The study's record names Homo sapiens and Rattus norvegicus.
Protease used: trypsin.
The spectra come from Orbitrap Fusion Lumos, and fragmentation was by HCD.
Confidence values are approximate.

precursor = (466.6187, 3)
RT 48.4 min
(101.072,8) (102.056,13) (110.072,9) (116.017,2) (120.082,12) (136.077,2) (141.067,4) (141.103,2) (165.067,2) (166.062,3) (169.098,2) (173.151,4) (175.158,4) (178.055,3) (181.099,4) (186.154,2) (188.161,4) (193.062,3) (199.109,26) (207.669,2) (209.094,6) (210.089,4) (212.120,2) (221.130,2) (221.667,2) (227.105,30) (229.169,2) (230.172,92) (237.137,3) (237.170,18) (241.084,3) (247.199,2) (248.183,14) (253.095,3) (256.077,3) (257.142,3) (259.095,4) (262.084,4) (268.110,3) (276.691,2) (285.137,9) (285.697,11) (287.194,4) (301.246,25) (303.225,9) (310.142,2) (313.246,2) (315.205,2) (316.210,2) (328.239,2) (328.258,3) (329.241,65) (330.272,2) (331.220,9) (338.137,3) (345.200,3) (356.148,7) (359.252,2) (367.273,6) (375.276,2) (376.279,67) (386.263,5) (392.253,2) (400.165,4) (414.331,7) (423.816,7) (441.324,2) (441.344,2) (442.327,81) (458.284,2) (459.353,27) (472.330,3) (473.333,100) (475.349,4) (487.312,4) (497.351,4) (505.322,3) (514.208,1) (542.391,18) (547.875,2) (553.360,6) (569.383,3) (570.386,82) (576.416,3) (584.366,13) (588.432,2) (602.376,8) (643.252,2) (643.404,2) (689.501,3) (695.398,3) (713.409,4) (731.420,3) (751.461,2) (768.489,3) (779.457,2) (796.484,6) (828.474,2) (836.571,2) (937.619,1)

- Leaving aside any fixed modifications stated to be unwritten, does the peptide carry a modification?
  Yes, list a TMT 6/10/11-plex tag on the N-terminus and a TMT 6/10/11-plex tag on K8.

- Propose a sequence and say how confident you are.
  (tmt)-VLQPEEPK(tmt) (confidence 0.99)

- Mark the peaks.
  101.072 → immonium Q
102.056 → immonium E
199.109 → int PE-CO
209.094 → int PE-H2O
227.105 → int PE
230.172 → intact tag
237.170 → y2++
241.084 → int EE-H2O
259.095 → int EE
301.246 → a1
329.241 → b1
338.137 → int PEE-H2O
356.148 → int PEE
359.252 → y1-NH3
376.279 → y1
414.331 → a2
442.327 → b2
473.333 → y2
542.391 → a3
553.360 → b3-NH3
570.386 → b3
584.366 → y3-H2O
602.376 → y3
713.409 → y4-H2O
731.420 → y4
768.489 → a5
779.457 → b5-NH3
796.484 → b5
828.474 → y5

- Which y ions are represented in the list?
  y1, y2, y3, y4 and y5.

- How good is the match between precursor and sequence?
  The calculated m/z is 466.6183, so the error is +0.8 ppm.

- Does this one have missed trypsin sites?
  Missed cleavages: none.

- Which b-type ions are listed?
  b1, b2, b3 and b5.